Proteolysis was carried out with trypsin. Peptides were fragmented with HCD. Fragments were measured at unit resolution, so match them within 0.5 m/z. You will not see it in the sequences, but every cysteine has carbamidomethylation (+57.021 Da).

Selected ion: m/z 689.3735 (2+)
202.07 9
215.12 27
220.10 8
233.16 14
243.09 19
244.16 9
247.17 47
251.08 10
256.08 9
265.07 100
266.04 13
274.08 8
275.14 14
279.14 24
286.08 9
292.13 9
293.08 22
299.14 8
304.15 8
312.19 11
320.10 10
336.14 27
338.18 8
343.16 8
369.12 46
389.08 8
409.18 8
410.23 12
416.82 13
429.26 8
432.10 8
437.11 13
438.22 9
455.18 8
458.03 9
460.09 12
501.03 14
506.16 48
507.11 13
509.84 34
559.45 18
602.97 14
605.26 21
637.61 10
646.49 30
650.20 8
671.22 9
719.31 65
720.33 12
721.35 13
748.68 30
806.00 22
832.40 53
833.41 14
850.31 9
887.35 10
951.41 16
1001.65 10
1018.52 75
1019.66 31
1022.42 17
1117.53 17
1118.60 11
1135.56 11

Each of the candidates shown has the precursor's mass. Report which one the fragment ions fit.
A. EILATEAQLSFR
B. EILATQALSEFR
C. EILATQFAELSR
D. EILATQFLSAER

Answer A: EILATEAQLSFR. Compare the matched b and y ions: 8 for A, 5 for B, 5 for C and 6 for D.

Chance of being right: 0.99
Ions assigned: {"y5": 650.20, "y6 +A": 721.35, "y7 +E": 850.31, "y8 +T": 951.41, "y9 +A": 1022.42, "y10 +L": 1135.56, "b2 +EI": 243.09, "y2-H2O": 304.15, "y10-H2O": 1117.53, "b3-H2O": 338.18, "a2": 215.12, "y10-H2O M+1": 1118.60}